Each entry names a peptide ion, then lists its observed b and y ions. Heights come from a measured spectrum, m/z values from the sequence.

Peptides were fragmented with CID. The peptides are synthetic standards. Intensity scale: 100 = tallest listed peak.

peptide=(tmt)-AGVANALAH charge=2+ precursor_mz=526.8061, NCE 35
156.077, 12 "y1"
227.114, 14 "y2"
340.198, 3 "y3"
411.235, 2 "y4"
457.297, 6 "b3"
596.315, 1 "y6"
642.377, 8 "b5"
713.414, 29 "b6"
752.405, 1 "y8"
826.498, 45 "b7"
897.536, 100 "b8"

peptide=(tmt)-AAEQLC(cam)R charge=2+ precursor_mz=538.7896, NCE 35
175.119, 24 "y1"
288.650, 1 "y4++"
301.207, 26 "b1"
335.150, 6 "y2"
353.171, 2 "y5++"
372.244, 22 "b2"
388.690, 3 "y6++"
448.234, 9 "y3"
501.287, 85 "b3"
576.292, 64 "y4"
629.346, 97 "b4"
705.335, 19 "y5"
742.430, 100 "b5"
776.372, 45 "y6"
902.460, 52 "b6"

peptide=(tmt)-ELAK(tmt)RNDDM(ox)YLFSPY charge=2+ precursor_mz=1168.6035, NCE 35
643.385, 50 "b7++"
700.899, 100 "b8++"
855.948, 21 "b10++"
900.592, 7 "b4"
912.490, 29 "b11++"
986.024, 71 "b12++"
989.501, 43 "y14++"
1029.540, 71 "b13++"
1078.067, 7 "b14++"
1285.763, 71 "b7"
1400.790, 79 "b8"

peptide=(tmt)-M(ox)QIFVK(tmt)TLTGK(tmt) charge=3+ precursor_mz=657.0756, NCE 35
376.276, 18 "y1"
377.206, 16 "b1"
433.297, 40 "y2"
505.264, 7 "b2"
534.345, 100 "y3"
553.371, 40 "y6++"
602.905, 32 "y7++"
611.375, 65 "b6++"
618.348, 19 "b3"
647.429, 47 "y4"
661.899, 9 "b7++"
676.439, 35 "y8++"
718.441, 93 "b8++"
732.981, 25 "y9++"
748.477, 43 "y5"
765.417, 12 "b4"
768.965, 49 "b9++"
797.011, 72 "y10++"
797.476, 19 "b10++"
864.485, 9 "b5"
1105.734, 4 "y6"
1204.803, 3 "y7"
1351.871, 1 "y8"
1435.875, 1 "b8"
1593.944, 3 "b10"

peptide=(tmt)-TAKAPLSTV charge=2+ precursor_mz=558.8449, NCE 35
219.134, 7 "y2"
301.197, 2 "b4++"
306.166, 8 "y3"
349.724, 3 "b5++"
393.740, 1 "y8++"
402.255, 2 "b2"
406.266, 20 "b6++"
419.250, 2 "y4"
449.782, 30 "b7++"
500.305, 100 "b8++"
516.303, 56 "y5"
530.350, 31 "b3"
587.340, 21 "y6"
601.387, 64 "b4"
715.435, 3 "y7"
811.524, 35 "b6"
898.556, 13 "b7"

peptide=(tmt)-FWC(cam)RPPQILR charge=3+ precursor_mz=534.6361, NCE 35
175.119, 8 "y1"
288.203, 1 "y2"
313.703, 3 "y5++"
362.229, 13 "y6++"
377.239, 7 "b1"
401.287, 3 "y3"
440.280, 63 "y7++"
488.755, 2 "b5++"
520.295, 25 "y8++"
563.318, 8 "b2"
601.311, 24 "b7++"
613.335, 12 "y9++"
626.398, 10 "y5"
657.853, 23 "b8++"
714.395, 26 "b9++"
723.451, 100 "y6"
879.552, 1 "y7"

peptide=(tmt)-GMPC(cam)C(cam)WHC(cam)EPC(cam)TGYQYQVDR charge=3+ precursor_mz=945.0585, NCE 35
287.192, 3 "b1"
290.146, 2 "y2"
340.672, 1 "y5++"
389.214, 2 "y3"
418.232, 14 "b2"
486.233, 1 "y7++"
514.743, 2 "y8++"
515.285, 4 "b3"
517.273, 5 "y4"
579.746, 26 "b7++"
659.761, 40 "b8++"
675.316, 11 "b4"
680.336, 15 "y5"
693.809, 13 "y11++"
724.282, 85 "b9++"
758.330, 3 "y12++"
772.809, 17 "b10++"
808.395, 14 "y6"
835.346, 29 "b5"
838.346, 8 "y13++"
852.824, 10 "b11++"
903.348, 9 "b12++"
906.875, 25 "y14++"
931.859, 4 "b13++"
971.458, 7 "y7"
999.915, 9 "y15++"
1013.390, 9 "b14++"
1021.426, 46 "b6"
1028.480, 23 "y8"
1077.420, 19 "b15++"
1079.930, 3 "y16++"
1129.527, 14 "y9"
1158.484, 23 "b7"
1159.945, 15 "y17++"
1208.472, 13 "y18++"
1222.981, 11 "b17++"
1272.515, 6 "b18++"
1273.992, 3 "y19++"
1289.558, 9 "y10"
1318.515, 3 "b8"
1330.028, 35 "b19++"
1386.611, 100 "y11"
1447.558, 19 "b9"
1515.653, 18 "y12"
1675.684, 18 "y13"
1812.743, 2 "y14"